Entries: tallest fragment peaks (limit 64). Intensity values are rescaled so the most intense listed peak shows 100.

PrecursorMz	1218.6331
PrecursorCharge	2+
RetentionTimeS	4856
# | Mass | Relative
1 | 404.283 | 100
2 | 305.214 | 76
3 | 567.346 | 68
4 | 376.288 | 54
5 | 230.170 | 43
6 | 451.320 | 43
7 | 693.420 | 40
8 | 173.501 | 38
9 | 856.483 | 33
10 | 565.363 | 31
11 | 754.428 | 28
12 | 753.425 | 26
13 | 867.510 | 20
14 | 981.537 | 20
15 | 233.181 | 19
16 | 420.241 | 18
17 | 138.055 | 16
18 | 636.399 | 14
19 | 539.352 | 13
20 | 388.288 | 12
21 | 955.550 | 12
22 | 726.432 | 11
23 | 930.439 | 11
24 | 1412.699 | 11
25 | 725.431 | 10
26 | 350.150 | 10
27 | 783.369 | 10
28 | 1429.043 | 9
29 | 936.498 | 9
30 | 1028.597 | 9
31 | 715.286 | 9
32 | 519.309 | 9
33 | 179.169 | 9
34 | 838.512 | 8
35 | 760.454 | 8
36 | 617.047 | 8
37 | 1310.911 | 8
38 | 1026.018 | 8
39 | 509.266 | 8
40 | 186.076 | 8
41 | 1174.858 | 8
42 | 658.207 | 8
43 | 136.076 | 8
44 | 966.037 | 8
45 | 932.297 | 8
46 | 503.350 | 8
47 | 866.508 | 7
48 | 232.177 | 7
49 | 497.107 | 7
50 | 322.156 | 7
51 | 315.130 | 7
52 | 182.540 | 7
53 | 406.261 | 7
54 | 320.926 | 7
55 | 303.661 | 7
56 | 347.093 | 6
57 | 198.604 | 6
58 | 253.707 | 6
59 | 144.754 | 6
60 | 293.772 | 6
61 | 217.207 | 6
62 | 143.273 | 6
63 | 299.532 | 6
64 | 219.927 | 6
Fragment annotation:
  451.32 y1
  565.36 y2
  636.40 y3
  693.42 y4
  856.48 y5
  955.55 y6
  404.28 b1
  567.35 b2
  753.43 b3
  866.51 b4
  981.54 b5
  376.29 a1
  539.35 a2
  725.43 a3
  838.51 a4
  315.13 int(NEA)
  322.16 int(YW-CO)
  350.15 int(YW)
  136.08 Y immonium
  305.21 cleaved tag
First choice: [TMTpro]-VYWIDGENEAVYGANK[TMTpro]
ID confidence: 99%
Modified residues: a TMTpro tag on the N-terminus and a TMTpro tag on K16
Formula: C99[13C]14H168N22[15N]4O33
Monoisotopic mass: 2435.2618 Da
Precursor mass error: -4.2 ppm
Matched intensity: 55%
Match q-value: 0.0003
Protein's organism: Rattus norvegicus
Observed mass: 2435.252 Da
Order taken from the database: G6-A10

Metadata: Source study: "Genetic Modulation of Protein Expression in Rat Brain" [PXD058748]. The sample under study is from Rattus norvegicus. Experimental condition: material: whole brain. The peptides come from proteins digested with trypsin. Peptides were fragmented with HCD and the spectra were recorded on Orbitrap Fusion.